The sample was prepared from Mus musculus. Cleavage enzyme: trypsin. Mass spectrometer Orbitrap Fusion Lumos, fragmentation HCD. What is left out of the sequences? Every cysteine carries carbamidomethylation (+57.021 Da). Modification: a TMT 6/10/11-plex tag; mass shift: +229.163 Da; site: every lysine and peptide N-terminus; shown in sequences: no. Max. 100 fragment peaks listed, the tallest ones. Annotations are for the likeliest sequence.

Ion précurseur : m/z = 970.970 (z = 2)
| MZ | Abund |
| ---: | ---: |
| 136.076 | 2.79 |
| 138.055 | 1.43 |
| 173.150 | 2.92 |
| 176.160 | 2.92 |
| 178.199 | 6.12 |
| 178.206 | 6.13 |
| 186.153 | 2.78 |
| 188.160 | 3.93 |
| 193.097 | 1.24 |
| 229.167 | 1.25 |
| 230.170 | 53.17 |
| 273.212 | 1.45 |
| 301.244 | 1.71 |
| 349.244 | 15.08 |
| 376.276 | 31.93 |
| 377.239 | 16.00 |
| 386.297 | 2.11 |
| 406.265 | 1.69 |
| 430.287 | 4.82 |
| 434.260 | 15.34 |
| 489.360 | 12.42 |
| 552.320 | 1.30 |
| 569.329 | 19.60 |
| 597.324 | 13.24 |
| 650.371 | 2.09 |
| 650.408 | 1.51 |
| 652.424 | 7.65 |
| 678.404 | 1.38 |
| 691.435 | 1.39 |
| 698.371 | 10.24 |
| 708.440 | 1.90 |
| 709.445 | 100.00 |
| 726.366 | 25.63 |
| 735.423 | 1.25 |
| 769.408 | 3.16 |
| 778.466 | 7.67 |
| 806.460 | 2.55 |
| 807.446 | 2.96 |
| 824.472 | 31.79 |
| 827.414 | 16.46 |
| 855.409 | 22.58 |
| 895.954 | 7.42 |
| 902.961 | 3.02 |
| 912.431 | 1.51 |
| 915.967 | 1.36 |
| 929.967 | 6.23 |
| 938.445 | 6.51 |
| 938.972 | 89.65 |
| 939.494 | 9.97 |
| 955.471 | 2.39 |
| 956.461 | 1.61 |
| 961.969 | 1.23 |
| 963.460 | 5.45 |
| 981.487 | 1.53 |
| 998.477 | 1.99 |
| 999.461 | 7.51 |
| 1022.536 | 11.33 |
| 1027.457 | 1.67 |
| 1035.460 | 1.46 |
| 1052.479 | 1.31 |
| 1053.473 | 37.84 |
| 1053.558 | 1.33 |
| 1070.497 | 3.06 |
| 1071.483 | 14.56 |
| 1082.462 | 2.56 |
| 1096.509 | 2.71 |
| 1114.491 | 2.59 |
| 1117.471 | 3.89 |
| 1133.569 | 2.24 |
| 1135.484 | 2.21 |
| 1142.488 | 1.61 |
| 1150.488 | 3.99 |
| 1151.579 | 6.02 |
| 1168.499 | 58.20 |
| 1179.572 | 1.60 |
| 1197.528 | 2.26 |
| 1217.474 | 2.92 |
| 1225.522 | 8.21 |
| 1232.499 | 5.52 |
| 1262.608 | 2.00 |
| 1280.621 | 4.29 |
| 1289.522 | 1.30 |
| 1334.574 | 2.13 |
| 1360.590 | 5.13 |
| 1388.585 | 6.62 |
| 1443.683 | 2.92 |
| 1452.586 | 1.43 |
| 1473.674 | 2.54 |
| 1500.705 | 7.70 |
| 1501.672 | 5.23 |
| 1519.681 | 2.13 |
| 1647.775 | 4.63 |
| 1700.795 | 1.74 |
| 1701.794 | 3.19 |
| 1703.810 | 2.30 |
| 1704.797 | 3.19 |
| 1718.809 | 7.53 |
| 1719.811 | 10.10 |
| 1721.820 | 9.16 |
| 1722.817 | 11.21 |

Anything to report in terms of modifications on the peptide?
Yes. On the peptide: oxidation on M6 and deamidation on N8.

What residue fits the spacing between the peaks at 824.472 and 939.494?
Difference 115.022, in line with aspartate (D) (residue mass 115.027).

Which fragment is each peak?
* 136.08 = Imm-Y
* 230.17 = tag ion
* 349.24 = a1
* 376.28 = y1
* 377.24 = b1
* 406.27 = a2
* 434.26 = b2
* 489.36 = y2
* 569.33 = a3
* 597.32 = b3
* 652.42 = y3
* 691.44 = y4-H2O
* 698.37 = a4
* 709.45 = y4
* 726.37 = b4
* 807.45 = y5-NH3
* 824.47 = y5
* 827.41 = a5
* 855.41 = b5
* 938.45 = b6-CH4SO
* 938.97 = precursor-CH4SO²⁺
* 939.49 = y6
* 961.97 = precursor-H2O²⁺
* 1022.54 = y7-CH4SO
* 1053.47 = b7-CH4SO
* 1117.47 = b7
* 1151.58 = y8-CH4SO
* 1168.50 = b8-CH4SO
* 1225.52 = b9-CH4SO
* 1232.50 = b8
* 1280.62 = y9-CH4SO
* 1289.52 = b9
* 1388.59 = b10-CH4SO
* 1443.68 = y10-CH4SO
* 1452.59 = b10
* 1500.71 = y11-CH4SO
* 1501.67 = b11-CH4SO

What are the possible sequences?
FGYEEM(ox)DN(deam)GYLK
Confidence: 0.99